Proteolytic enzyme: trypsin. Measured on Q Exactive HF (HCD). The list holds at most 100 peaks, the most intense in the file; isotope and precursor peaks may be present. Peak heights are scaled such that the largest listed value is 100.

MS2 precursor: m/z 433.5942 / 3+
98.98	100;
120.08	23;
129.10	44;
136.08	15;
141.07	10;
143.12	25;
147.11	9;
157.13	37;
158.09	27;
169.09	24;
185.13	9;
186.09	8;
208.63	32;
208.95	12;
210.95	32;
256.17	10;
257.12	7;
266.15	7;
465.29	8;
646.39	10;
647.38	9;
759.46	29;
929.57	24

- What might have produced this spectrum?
  #1 NAAIAVLEELKK	firm, 99%

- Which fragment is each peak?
  147.11 y1, 646.39 y5, 759.46 y6, 929.57 y8, 465.29 y8^2+, 186.09 b2, 257.12 b3, 129.10 y1-H2O, 158.09 a2, 256.17 internal AAI

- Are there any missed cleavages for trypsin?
  1 in total, after K11.

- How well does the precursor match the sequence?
  The m/z should be 433.5941 in theory, so the error is +0.2 ppm.

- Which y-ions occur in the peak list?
  y1, y5, y6 and y8.

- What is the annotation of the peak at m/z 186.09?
  m/z 186.09 corresponds to b2, i.e. the first 2 residues (NA), charge 1+.